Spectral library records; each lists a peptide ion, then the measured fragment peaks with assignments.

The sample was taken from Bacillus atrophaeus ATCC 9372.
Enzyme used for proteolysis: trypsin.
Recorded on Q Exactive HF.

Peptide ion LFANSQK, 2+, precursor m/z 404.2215
60.045=4 [imm. S] 70.066=4 72.081=4 82.894=2 84.045=3 [imm. Q-NH3]
84.081=16 [imm. K-NH3] 86.097=100 [imm. L/I] 101.071=3 [imm. Q] 110.072=10 120.071=4
120.081=58 [imm. F] 129.018=17 129.102=31 [y(1)-H2O] 130.086=4 [y(1)-NH3] 136.075=10
139.002=6 147.113=10 [y(1)] 157.013=18 158.092=2 171.138=3
175.119=10 185.081=28 185.100=3 202.083=2 [internal NS] 217.033=4
222.654=3 223.063=2 233.164=46 [a(2)] 234.142=2 240.134=3
249.159=4 251.098=3 251.148=3 257.160=4 [y(2)-H2O] 259.153=6
261.158=6 [b(2)] 266.636=3 274.914=3 275.171=3 [y(2)] 290.143=3
291.913=3 292.925=7 299.061=3 301.134=8 306.159=4
310.979=3 327.166=3 345.079=3 346.641=18 362.203=12 [y(3)]
366.174=4 379.679=4 383.165=2 385.680=2 386.178=3
386.911=6 394.684=9 401.232=3 469.758=6 476.246=8 [y(4)]
530.251=3 [y(5)-NH3] 532.262=6 547.283=34 [y(5)] 694.350=6 [y(6)]
Confidence in the match: almost certain, 99%